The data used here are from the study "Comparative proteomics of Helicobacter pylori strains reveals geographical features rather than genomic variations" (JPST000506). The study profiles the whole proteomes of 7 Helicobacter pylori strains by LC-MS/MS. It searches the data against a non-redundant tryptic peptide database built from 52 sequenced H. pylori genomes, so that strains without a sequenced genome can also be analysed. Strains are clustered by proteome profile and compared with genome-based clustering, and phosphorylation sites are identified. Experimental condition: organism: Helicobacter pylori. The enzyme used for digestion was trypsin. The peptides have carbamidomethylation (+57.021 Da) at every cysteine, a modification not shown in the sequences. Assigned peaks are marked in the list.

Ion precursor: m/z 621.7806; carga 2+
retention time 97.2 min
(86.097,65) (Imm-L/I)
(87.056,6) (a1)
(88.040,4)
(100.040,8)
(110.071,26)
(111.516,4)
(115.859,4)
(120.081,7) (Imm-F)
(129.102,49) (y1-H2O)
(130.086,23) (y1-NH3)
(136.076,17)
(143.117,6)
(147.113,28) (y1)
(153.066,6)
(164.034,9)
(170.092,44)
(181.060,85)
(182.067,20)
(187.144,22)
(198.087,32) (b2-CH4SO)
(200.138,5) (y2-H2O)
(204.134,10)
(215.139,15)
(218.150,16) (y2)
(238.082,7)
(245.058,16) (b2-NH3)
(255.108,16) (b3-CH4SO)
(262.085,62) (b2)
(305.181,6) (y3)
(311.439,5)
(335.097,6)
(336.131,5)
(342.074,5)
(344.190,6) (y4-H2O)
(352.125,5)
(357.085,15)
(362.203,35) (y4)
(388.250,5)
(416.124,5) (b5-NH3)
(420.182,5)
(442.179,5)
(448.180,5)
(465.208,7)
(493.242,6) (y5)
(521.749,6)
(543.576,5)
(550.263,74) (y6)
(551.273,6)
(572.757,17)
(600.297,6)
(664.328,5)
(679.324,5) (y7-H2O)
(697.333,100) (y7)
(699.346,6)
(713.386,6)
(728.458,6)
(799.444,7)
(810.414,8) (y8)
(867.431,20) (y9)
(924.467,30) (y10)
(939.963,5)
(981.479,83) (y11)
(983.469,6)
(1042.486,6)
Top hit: NM(ox)GGGIFGMGSAK
Confidence in the match: 90%
Other contenders: none
Modifications: oxidation on M2
Chemical formula: C51H83N15O17S2
Share of listed intensity explained: 61%
Cleavages seen: 11 of 12
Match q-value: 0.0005
Source protein: ATP-dependent zinc metalloprotease FtsH (ftsH, P71408)
Position in protein: 145-157